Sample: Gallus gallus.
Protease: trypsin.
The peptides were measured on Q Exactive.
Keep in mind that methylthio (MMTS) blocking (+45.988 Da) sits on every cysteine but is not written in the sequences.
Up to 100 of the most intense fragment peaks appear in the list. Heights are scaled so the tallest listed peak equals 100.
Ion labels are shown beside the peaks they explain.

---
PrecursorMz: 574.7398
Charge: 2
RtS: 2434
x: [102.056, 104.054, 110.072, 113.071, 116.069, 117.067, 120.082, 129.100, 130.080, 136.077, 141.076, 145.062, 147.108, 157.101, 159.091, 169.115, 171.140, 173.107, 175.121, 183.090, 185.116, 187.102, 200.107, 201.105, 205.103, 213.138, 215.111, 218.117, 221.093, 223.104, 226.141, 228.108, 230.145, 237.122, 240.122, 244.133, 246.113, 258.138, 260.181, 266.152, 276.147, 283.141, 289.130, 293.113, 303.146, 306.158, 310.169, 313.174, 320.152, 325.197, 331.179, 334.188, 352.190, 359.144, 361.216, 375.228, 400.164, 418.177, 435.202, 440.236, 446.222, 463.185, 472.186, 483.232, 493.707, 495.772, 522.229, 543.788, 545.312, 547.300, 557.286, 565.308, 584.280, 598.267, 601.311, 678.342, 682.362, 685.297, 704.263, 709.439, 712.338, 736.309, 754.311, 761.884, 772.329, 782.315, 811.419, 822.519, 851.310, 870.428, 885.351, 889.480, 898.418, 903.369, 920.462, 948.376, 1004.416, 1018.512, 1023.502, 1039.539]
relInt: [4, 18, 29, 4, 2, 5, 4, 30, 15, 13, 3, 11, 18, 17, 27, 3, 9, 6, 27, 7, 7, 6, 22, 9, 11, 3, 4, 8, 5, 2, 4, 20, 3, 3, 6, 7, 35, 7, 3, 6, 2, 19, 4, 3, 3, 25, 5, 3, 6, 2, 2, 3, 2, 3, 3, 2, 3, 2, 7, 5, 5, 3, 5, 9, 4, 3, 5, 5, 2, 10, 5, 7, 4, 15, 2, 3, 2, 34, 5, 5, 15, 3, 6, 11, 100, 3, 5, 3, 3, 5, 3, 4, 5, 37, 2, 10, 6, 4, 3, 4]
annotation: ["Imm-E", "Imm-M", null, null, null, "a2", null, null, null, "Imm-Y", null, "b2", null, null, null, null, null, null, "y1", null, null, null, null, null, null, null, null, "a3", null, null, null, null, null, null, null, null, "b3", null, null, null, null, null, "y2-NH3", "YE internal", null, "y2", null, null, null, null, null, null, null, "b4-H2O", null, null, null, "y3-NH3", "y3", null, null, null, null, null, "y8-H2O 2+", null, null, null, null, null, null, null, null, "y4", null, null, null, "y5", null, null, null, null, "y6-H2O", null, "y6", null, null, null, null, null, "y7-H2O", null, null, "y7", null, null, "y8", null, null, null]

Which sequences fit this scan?
SGTMSSYEMR
Confidence: confident

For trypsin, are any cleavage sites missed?
It has none.

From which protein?
Calpain-1 catalytic subunit (P00789), residues 623 to 632; it is shared, with other genes numbering 2.